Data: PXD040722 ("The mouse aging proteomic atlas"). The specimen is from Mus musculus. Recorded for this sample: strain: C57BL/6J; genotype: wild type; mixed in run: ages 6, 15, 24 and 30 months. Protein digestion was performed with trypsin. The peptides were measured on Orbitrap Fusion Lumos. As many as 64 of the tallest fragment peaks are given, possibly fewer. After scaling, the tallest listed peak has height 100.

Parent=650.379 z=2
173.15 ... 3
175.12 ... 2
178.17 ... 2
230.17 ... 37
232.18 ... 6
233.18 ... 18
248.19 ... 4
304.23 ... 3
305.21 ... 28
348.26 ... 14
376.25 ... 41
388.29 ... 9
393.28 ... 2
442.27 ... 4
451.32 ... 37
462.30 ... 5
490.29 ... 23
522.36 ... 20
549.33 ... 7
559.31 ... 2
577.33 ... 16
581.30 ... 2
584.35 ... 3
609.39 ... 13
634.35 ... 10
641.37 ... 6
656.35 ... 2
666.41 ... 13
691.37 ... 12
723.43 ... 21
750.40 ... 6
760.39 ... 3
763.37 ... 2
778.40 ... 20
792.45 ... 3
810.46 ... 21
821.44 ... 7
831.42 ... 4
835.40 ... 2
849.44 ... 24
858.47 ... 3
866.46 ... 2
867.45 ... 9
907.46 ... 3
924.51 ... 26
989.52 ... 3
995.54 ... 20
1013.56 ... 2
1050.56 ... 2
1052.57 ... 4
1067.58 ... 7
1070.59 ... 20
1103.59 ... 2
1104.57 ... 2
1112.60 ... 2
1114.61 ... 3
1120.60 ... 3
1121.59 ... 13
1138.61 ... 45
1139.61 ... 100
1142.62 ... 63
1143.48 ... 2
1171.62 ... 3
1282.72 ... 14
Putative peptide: [TMTpro]-ANSGGSAK[TMTpro] [99%]
Modifications: a TMTpro tag on the N-terminus and a TMTpro tag on K8; Formula: C42[13C]14H96N12[15N]4O18; Matched intensity: 47%; Cleavages seen: 7 of 7; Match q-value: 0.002; From protein: Sodium/potassium-transporting ATPase subunit gamma (Fxyd2, Q04646); Neutral mass: 1298.743 Da; Termini: one end was not made by the enzyme
Fragment assignments: [(451.32, "y1 +K[TMTpro]"), (522.36, "y2 +A"), (609.39, "y3 +S"), (666.41, "y4 +G"), (723.43, "y5 +G"), (810.46, "y6 +S"), (924.51, "y7 +N"), (376.25, "b1 +[TMTpro]-A"), (490.29, "b2 +N"), (577.33, "b3 +S"), (634.35, "b4 +G"), (691.37, "b5 +G"), (778.40, "b6 +S"), (849.44, "b7 +A"), (792.45, "y6-H2O"), (559.31, "b3-H2O"), (760.39, "b6-H2O"), (831.42, "b7-H2O"), (348.26, "a1"), (462.30, "a2"), (549.33, "a3"), (750.40, "a6"), (821.44, "a7"), (641.37, "precursor-H2O++"), (305.21, "whole tag")]